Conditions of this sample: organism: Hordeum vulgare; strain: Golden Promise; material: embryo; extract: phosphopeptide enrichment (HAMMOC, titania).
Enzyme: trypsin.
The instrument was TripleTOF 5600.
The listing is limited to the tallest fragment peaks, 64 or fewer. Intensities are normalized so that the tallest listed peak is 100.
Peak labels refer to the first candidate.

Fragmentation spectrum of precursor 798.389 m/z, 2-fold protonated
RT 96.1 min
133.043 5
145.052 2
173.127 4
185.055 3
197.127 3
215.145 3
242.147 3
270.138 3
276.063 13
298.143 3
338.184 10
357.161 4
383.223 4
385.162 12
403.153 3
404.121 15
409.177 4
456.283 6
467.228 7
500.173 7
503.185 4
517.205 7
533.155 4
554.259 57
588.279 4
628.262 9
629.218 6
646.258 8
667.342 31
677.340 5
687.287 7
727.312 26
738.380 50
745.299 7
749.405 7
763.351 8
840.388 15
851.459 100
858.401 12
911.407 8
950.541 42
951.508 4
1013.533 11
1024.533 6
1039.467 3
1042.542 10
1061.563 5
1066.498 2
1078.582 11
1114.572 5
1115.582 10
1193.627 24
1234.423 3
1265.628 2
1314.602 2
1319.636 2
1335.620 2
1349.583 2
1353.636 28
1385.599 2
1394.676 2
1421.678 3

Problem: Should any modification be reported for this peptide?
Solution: Yes, this peptide carries carbamidomethylation on C3.

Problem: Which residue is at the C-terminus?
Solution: That is arginine (R).

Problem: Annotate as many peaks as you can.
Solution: {"y2 +YR": 338.18, "y3 +E": 467.23, "y4 +S": 554.26, "y5 +L": 667.34, "y6 +A": 738.38, "y7 +L": 851.46, "y8 +V": 950.54, "y9 +Q": 1078.58, "y10 +D": 1193.63, "y11 +C[Carbamidomethyl]": 1353.64, "y11 2+": 677.34, "b5": 646.26, "b7 +VL": 858.40, "b9 +AL": 1042.54, "b12 +SEY": 1421.68, "y9-NH3": 1061.56, "y11-H2O": 1335.62, "b4-H2O": 500.17, "b5-NH3": 629.22, "b6-H2O": 727.31, "b7-H2O": 840.39, "b9-H2O": 1024.53, "imm C(cam)": 133.04}

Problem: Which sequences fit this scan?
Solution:
1) ELC[Carbamidomethyl]DQVLALSEYR, secure, 99%

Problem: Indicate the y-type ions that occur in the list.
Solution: y2, y3, y4, y5, y6, y7, y8, y9, y10 and y11.

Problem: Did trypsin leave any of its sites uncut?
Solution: None.

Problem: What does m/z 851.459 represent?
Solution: You are looking at y7 at m/z 851.459, which corresponds to the last 7 residues (LALSEYR), charge 1+.

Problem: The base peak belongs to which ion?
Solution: Identity of m/z 851.459: y7 - the last 7 residues (LALSEYR), charge 1+.